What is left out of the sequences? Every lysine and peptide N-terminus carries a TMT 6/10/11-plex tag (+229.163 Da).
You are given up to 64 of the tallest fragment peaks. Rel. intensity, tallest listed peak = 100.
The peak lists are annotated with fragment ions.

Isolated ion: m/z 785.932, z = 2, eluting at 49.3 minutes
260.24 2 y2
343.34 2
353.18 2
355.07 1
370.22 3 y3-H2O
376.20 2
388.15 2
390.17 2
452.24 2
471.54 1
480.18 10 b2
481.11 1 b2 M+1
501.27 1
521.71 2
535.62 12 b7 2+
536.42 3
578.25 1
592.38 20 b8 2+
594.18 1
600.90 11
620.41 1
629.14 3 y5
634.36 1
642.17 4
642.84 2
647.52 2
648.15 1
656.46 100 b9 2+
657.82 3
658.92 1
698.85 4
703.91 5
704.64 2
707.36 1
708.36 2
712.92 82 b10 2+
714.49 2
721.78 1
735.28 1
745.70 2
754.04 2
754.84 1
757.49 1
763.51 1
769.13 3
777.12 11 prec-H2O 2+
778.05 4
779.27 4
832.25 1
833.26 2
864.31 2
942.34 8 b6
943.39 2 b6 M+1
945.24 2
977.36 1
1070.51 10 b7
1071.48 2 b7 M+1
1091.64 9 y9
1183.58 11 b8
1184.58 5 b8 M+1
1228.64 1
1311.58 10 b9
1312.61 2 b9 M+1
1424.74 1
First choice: IHPMAYQLQLQ - almost certain
Formula: C69[13C]4H116N17[15N]O18S
Calculated monoisotopic mass: 1569.8540 Da
Protein's organism: Homo sapiens
Precursor neutral mass: 1569.849 Da
Order not fixed by the main ion series: I1-H2, P3-Y6

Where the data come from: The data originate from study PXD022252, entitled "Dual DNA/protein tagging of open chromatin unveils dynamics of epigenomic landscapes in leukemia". The sample was sourced from Homo sapiens. Sample conditions: material: nuclear lysate; extract: streptavidin enrichment of biotin-tagged chromatin proteins. Enzymatic digestion was performed using trypsin. Mass spectrometer LTQ Orbitrap, fragmentation CID. MS2 resolution: low (0.5 m/z tolerance).